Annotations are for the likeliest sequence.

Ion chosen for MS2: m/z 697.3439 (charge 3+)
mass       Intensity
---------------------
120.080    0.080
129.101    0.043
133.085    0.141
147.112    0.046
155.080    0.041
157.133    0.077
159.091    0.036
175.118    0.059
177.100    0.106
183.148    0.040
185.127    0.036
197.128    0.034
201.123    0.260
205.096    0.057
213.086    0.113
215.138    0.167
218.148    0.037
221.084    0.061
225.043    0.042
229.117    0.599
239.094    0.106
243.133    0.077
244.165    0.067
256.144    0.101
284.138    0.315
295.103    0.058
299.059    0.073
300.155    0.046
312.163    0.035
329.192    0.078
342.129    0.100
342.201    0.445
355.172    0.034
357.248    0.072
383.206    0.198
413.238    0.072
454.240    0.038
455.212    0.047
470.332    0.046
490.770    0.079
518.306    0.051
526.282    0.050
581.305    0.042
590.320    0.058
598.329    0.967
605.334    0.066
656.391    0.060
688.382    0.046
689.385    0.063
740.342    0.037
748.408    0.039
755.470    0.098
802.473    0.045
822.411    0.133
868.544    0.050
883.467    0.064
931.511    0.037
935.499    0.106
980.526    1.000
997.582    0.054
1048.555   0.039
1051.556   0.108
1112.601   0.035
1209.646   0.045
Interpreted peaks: 175.118 -> y1 +R; 383.206 -> y6^2+; 822.411 -> y7 +G; 935.499 -> y8 +L; 243.133 -> b2 +IE; 215.138 -> a2; 120.080 -> Imm-F; 159.091 -> Imm-W
Peptide matches:
1) IESGPNWEEILGGEFEKR (confidence 90%)
PTMs: none; Calculated monoisotopic mass: 2089.0116 Da; Precursor mass error: -0.8 ppm; Intensity explained: 11%; Bonds covered: 5 of 17; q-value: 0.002; Precursor neutral mass: 2089.010 Da
Likely also present: DLLAPWVPTAPGR, charge 2, m/z 696.89; its peaks: 229.117 -> b2; 329.192 -> y3; 342.201 -> b3; 413.238 -> b4; 598.329 -> y6; 980.526 -> y9

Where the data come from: Cleavage enzyme: trypsin. Analysis was carried out on Q Exactive HF.